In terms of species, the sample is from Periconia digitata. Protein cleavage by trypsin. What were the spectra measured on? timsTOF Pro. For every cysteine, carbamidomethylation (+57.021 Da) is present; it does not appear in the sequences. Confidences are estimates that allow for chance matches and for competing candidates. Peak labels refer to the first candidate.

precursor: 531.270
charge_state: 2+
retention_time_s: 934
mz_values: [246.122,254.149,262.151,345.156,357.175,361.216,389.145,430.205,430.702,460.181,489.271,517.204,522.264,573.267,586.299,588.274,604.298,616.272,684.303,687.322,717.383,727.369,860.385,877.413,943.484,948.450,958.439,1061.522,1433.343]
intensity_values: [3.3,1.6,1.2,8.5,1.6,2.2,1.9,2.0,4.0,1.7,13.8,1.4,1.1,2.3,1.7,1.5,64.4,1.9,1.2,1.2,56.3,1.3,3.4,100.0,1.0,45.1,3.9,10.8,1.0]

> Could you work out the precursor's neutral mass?
1060.525 Da, the result of (m/z minus 1.00728) times 2.

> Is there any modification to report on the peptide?
Nope.

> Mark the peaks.
- 262.151: y2 +SR
- 361.216: y3 +V
- 489.271: y4 +Q
- 604.298: y5 +D
- 717.383: y6 +I
- 877.413: y7 +C
- 948.450: y8 +A
- 345.156: b3 +LAC
- 573.267: b5 +ID
- 860.385: y7-17
- 430.205: y7-18^2+
- 684.303: b6-17
- 522.264: precursor-18^2+
- 357.175: internal-IDQ
- 389.145: internal-CID
- 460.181: internal-ACID
- 517.204: internal-CIDQ

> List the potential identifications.
LACIDQVSR (almost certain)